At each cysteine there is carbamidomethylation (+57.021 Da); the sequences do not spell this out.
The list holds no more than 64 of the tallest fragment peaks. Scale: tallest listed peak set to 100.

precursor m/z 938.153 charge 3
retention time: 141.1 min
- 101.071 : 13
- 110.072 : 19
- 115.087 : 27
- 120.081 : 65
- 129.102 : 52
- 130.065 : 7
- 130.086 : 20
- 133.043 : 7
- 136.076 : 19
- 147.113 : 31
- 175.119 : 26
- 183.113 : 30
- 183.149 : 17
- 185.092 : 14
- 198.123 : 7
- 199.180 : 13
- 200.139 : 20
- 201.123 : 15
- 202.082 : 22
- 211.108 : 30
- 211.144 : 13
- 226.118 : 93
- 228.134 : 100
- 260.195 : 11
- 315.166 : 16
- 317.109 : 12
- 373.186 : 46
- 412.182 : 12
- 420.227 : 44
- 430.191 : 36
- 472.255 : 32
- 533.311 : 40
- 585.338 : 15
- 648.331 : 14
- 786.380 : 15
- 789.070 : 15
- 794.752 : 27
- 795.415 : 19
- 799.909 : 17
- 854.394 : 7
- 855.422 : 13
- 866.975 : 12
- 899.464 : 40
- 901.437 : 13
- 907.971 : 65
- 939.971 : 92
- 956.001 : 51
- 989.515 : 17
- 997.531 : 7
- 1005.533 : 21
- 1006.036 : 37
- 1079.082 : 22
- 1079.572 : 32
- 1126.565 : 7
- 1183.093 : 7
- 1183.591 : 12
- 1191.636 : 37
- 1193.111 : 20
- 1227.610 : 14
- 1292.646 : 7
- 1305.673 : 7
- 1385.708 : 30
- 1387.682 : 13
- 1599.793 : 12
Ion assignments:
ion	m/z
y1 +K	147.113
y2 +L	260.195
y3 +C	420.227
y4 +I	533.311
y5 +D	648.331
y8 +DLL	989.515
y12	1385.708
y14(2+) +NV	799.909
y16(2+) +AQ	899.464
y17(2+) +L	956.001
y18(2+) +V	1005.533
y19(2+) +F	1079.082
y21(2+) +PQ	1191.636
y23(2+) +SD	1292.646
b2 +LN	228.134
b3 +S	315.166
b4 +D	430.191
b8	901.437
y1-H2O	129.102
y1-NH3	130.086
y15-NH3(2+)	855.422
y21-NH3(2+)	1183.093
b2-NH3	211.108
b4-H2O	412.182
a2	200.139
PQ-CO internal	198.123
NS internal	202.082
PQ internal	226.118
NSD internal	317.109
PQF internal	373.186
PQFV internal	472.255
PQFVL internal	585.338
immonium Q	101.071
immonium H	110.072
immonium F	120.081
immonium C(cam)	133.043
y18(2+) iso1	1006.036
y21-NH3(2+) iso1	1183.591
Proposed peptides:
  LNSDPQFVLAQNVGTTHDLLDICLK selected as M+1: strong
Modified residues: only the fixed ones
Calculated monoisotopic mass: 2810.4273 Da
Cleavages seen: 15 of 24
Order not shown by the fragments: L1-N2, P5-Q6, A10-Q11, N12-V13, G14-H17, D18-L20

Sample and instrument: Species sampled: Homo sapiens. Conditions of this sample: strain: primary erythroid progenitor (CFU-E) cells; material: whole cell lysate; clinical group: healthy donor; treatment: unstimulated, growth factor deprived; method: label-free LC-MS/MS, Q Exactive. Proteins were cut into peptides with trypsin. The data were collected using HCD fragmentation.